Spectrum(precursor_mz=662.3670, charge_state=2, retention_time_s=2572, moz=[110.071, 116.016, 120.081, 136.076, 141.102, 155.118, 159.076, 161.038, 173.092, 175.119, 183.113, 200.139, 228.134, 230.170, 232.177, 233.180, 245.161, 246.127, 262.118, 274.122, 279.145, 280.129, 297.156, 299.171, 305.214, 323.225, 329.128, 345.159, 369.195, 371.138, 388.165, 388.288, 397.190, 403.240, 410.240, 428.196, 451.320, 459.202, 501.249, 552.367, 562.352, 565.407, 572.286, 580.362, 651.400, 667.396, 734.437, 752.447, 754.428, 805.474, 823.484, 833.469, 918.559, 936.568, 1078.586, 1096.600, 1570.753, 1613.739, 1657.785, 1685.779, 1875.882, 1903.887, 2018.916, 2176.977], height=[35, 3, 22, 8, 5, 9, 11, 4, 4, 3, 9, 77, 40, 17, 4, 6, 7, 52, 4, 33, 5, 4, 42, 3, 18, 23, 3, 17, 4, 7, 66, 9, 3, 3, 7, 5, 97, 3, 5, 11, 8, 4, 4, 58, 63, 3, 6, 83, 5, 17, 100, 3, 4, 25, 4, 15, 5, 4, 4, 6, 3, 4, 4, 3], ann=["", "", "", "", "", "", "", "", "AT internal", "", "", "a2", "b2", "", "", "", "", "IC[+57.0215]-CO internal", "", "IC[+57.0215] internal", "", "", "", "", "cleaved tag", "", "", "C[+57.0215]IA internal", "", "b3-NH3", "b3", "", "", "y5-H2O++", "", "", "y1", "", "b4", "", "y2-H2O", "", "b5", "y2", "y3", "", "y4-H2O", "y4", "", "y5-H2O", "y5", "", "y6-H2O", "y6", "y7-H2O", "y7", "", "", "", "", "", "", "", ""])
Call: NIC[+57.0215]IATAEK[+304.2071]
Conf.: firm
PTMs: carbamidomethylation on C3 and a TMTpro tag on K9
Monoisotopic mass: 1322.7189 Da
Precursor mass error: +0.4 ppm
Bonds covered: 7 of 8
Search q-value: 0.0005
Neutral mass: 1322.719 Da
Stretches of unproven order: N1-I2

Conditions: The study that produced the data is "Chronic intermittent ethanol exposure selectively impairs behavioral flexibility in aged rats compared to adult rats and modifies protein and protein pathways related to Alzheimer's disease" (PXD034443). Sample origin: Rattus norvegicus. The sample: material: hippocampus; time: young adult (8 weeks old at start); tmt mix: ethanol gavage and water gavage rats; fraction: 18. The protease here was trypsin. MS instrument: Q Exactive HF.